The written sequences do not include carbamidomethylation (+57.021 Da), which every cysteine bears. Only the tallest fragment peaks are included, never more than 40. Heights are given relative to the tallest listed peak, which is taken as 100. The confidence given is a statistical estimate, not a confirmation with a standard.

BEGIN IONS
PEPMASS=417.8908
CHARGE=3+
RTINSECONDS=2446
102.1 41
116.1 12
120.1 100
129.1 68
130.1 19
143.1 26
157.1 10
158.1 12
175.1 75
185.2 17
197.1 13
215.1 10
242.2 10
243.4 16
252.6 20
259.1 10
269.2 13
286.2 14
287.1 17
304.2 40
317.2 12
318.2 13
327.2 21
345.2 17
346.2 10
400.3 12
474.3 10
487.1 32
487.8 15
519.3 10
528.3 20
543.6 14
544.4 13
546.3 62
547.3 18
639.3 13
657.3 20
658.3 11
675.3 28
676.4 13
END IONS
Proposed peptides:
* LKSTFEELER - 98%
Formula: C55H90N14O19
Monoisotopic mass: 1250.6507 Da
Intensity explained: 48%
From protein: Nexilin (Nexn, Q7TPW1)
Protein's organism: Mus musculus
Order not shown by the fragments: L1-K2, S3-F5, E7-L8
Peak identities: 120.1 immonium F, 157.1 y1-H2O, 158.1 y1-NH3, 175.1 y1, 242.2 b2, 286.2 y2-H2O, 287.1 y2-NH3, 304.2 y2, 400.3 y3-NH3, 528.3 y4-H2O, 546.3 y4, 547.3 y4 isotope, 675.3 y5, 676.4 y5 isotope

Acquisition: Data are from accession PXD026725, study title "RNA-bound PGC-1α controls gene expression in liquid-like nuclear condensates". Sample origin: Mus musculus. The study asks how the C-terminal domain of the transcriptional coactivator PGC-1α binds RNA and assembles protein complexes in muscle cells. Recombinant His-tagged PGC-1α CTD was used to pull down interacting proteins from C2C12 myotube nuclear extracts, with or without RNase treatment, against no-bait controls; TMT proteomics was also performed. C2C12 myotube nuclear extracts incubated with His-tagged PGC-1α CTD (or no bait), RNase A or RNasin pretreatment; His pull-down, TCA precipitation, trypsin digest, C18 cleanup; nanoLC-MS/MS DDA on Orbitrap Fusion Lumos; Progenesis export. The proteins were cleaved with trypsin. The fragment scans are low resolution (about ±0.5 m/z).